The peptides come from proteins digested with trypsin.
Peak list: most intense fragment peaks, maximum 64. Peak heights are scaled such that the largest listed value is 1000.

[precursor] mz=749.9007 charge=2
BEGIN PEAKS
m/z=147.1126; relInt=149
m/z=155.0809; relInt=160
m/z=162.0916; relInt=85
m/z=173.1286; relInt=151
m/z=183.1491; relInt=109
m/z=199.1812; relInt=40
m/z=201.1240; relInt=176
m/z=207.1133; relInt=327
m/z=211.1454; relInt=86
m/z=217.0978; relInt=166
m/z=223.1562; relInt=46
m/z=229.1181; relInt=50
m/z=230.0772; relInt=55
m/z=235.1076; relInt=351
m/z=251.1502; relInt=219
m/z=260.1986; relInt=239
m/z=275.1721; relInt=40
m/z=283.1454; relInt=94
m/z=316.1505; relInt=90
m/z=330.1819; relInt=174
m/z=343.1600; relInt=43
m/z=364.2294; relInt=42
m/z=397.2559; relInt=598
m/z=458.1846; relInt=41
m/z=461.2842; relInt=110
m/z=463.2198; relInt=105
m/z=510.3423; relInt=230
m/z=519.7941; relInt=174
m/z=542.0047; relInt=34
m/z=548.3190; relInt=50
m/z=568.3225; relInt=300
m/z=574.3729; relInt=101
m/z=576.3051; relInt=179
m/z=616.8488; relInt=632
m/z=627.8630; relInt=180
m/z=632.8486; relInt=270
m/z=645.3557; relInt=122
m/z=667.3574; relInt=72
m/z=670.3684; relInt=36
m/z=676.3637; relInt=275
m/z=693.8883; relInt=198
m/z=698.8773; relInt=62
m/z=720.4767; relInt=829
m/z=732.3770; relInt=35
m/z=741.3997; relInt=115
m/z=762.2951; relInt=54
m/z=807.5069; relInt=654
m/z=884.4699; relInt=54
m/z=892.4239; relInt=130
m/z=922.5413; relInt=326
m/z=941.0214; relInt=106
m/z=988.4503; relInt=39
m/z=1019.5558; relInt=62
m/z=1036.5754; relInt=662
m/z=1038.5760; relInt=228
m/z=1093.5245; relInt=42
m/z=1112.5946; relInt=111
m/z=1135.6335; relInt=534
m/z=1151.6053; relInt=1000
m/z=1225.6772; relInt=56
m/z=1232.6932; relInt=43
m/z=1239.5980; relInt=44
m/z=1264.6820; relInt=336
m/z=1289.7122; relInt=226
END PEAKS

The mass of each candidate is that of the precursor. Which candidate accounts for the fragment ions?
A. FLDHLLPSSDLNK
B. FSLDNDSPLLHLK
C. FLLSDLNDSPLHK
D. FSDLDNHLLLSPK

Answer: B (FSLDNDSPLLHLK). How many b and y ions match? 3 for A, 16 for B, 5 for C and 9 for D.

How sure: 0.99
Fragment matches:
y10	1151.6053
y6	720.4767
y9	1036.5754
y7	807.5069
y3	397.2559
b2	235.1076
y11	1264.6820
a2	207.1133
y8	922.5413
y12²⁺	676.3637
y11²⁺	632.8486
y2	260.1986
y4	510.3423
int(LH)	251.1502
y10²⁺	576.3051
int(SL)	201.1240
b3-H2O	330.1819
b2-H2O	217.0978
int(SL-CO)	173.1286
y1	147.1126
int(PLLH)	461.2842
b4	463.2198
int(PLLHL)	574.3729
int(SLD)	316.1505
y12-H2O²⁺	667.3574
y9-NH3	1019.5558
int(DN)	230.0772
b7-NH3	762.2951
int(LD)	229.1181
int(LH-CO)	223.1562
b11	1239.5980
int(LDN)	343.1600
int(LDND)	458.1846
Probable second peptide in the scan: LPGPPPPVEEVLQK, charge 2, m/z 750.43; its peaks: b2 211.1454, y2 275.1721, y9 1038.5760, b11 1112.5946, y10 1135.6335, b12 1225.6772, y11 1232.6932, y12 1289.7122